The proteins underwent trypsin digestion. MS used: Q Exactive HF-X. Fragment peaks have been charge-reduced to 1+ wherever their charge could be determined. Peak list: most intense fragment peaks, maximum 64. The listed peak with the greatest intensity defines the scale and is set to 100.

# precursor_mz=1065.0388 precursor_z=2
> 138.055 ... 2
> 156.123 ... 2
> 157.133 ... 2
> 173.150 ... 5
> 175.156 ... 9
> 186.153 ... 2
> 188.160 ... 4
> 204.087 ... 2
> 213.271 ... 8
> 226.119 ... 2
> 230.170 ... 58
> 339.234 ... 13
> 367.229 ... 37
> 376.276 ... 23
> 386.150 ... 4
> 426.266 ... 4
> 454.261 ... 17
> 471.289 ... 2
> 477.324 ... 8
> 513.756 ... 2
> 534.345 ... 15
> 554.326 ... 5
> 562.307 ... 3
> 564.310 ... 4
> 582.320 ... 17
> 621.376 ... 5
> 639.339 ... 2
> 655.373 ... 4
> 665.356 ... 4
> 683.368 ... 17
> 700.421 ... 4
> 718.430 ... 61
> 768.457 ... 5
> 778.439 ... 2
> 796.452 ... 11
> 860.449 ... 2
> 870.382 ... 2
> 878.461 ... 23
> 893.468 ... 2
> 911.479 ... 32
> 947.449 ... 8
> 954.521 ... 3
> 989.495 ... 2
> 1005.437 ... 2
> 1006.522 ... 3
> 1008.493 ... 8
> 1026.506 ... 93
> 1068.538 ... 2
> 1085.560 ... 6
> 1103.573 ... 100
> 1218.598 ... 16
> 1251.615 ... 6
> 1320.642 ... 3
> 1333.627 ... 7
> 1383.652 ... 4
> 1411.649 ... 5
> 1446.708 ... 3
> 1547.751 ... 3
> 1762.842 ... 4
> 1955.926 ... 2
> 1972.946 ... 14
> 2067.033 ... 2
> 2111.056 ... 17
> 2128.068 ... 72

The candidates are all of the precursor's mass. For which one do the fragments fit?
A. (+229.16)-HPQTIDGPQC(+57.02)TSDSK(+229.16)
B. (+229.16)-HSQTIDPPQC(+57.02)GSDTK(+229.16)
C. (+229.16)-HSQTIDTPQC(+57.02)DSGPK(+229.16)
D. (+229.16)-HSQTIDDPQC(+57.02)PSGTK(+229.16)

Final answer: D, (+229.16)-HSQTIDDPQC(+57.02)PSGTK(+229.16). The b and y ion matches total 4 for A, 13 for B, 12 for C and 23 for D.

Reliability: near certain
Annotated peaks:
376.276 → y(1) +K(+229.16)
477.324 → y(2) +T
534.345 → y(3) +G
621.376 → y(4) +S
718.430 → y(5) +P
878.461 → y(6) +C(+57.02)
1006.522 → y(7) +Q
1103.573 → y(8) +P
1218.598 → y(9) +D
1333.627 → y(10) +D
1446.708 → y(11) +I
1547.751 → y(12) +T
1762.842 → y(14) +SQ
367.229 → b(1) +(+229.16)-H
454.261 → b(2) +S
582.320 → b(3) +Q
683.368 → b(4) +T
796.452 → b(5) +I
911.479 → b(6) +D
1026.506 → b(7) +D
513.756 → b(7)^2+
1251.615 → b(9) +PQ
1411.649 → b(10) +C(+57.02)
700.421 → y(5)-H2O
860.449 → y(6)-H2O
989.495 → y(7)-NH3
1085.560 → y(8)-H2O
564.310 → b(3)-H2O
665.356 → b(4)-H2O
778.439 → b(5)-H2O
893.468 → b(6)-H2O
1008.493 → b(7)-H2O
339.234 → a(1)
426.266 → a(2)
554.326 → a(3)
655.373 → a(4)
768.457 → a(5)
1383.652 → a(10)
226.119 → internal-PQ
386.150 → internal-PQC(+57.02)
230.170 → cleaved tag